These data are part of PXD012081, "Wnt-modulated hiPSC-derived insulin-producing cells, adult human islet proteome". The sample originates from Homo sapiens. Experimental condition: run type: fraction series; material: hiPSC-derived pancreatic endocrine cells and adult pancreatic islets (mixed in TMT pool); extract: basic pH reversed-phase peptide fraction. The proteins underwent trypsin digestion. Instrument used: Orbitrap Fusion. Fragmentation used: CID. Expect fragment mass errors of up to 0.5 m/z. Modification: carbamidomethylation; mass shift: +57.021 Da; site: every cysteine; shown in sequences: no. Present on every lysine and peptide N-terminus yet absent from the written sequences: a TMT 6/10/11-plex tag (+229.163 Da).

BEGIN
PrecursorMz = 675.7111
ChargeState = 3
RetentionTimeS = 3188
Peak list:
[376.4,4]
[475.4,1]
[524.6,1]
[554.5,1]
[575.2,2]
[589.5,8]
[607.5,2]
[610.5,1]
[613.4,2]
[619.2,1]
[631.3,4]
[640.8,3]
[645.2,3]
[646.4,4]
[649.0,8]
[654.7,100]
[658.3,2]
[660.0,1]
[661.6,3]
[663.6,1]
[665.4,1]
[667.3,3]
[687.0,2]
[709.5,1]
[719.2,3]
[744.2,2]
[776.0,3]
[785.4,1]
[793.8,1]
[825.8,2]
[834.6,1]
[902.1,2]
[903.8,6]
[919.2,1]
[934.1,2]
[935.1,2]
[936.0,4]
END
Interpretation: QLREYQELM[Oxidation]NVK (confidence 0.90)
Elemental formula: C83[13C]8H151N21[15N]2O26S; Monoisotopic mass: 2024.1130 Da; Source protein: Keratin, type II cytoskeletal 8 (KRT8, P05787); Protein's organism: Homo sapiens; Order taken from the database: Q1-M9
Matched peaks: y1 (376.4), y3 (589.5), b10^2+ (776.0)